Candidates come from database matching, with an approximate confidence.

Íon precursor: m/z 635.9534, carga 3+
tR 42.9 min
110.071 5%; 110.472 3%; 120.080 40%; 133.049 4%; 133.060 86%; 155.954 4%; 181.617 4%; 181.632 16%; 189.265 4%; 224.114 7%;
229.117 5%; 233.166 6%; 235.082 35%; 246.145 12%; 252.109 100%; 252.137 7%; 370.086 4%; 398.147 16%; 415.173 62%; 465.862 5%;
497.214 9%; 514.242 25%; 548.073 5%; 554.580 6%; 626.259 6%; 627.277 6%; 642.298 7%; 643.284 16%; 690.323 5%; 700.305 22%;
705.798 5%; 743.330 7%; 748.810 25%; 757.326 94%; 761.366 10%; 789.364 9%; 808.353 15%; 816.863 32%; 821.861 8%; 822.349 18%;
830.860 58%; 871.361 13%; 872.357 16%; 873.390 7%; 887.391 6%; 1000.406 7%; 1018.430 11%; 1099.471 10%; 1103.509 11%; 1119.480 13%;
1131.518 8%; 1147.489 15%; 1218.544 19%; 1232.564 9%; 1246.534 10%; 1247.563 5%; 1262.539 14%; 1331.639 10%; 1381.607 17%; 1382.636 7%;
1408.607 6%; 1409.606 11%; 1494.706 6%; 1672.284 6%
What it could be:
1. NHYVEGGDAGNRENFIN, probability 0.99
Precursor error: -0.9 ppm; Cleavages seen: 10 of 16; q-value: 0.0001
Ions assigned:
110.071 5% immonium H; 110.472 3% ?; 120.080 40% immonium F; 133.049 4% ?; 133.060 86% y1; 155.954 4% ?; 181.617 4% ?; 181.632 16% ?; 189.265 4% ?; 224.114 7% a2;
229.117 5% y2-NH3; 233.166 6% ?; 235.082 35% b2-NH3; 246.145 12% y2; 252.109 100% b2; 252.137 7% ?; 370.086 4% ?; 398.147 16% b3-NH3; 415.173 62% b3; 465.862 5% ?;
497.214 9% b4-NH3; 514.242 25% b4; 548.073 5% ?; 554.580 6% ?; 626.259 6% b5-NH3; 627.277 6% ?; 642.298 7% ?; 643.284 16% b5; 690.323 5% ?; 700.305 22% b6;
705.798 5% ?; 743.330 7% ?; 748.810 25% b14-NH3²⁺; 757.326 94% b7; 761.366 10% ?; 789.364 9% ?; 808.353 15% ?; 816.863 32% ?; 821.861 8% b15-H2O²⁺; 822.349 18% b15-NH3²⁺;
830.860 58% b15²⁺; 871.361 13% ?; 872.357 16% b8; 873.390 7% ?; 887.391 6% ?; 1000.406 7% b10; 1018.430 11% ?; 1099.471 10% ?; 1103.509 11% ?; 1119.480 13% ?;
1131.518 8% y10-H2O; 1147.489 15% ?; 1218.544 19% ?; 1232.564 9% ?; 1246.534 10% y12-NH3; 1247.563 5% ?; 1262.539 14% ?; 1331.639 10% ?; 1381.607 17% ?; 1382.636 7% ?;
1408.607 6% ?; 1409.606 11% ?; 1494.706 6% ?; 1672.284 6% ?

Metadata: The sample under study is from Arabidopsis thaliana. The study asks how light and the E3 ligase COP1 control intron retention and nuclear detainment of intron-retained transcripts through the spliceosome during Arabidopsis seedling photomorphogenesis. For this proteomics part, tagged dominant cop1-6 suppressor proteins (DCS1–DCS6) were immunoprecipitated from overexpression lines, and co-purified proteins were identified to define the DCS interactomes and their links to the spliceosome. Conditions of this sample: genotype: DCS1 overexpression (YFP tag); treatment: immunoprecipitation bait DCS1 (YFP tag). The peptides result from digestion with trypsin. Peptides were fragmented with HCD and the spectra were recorded on Orbitrap Fusion.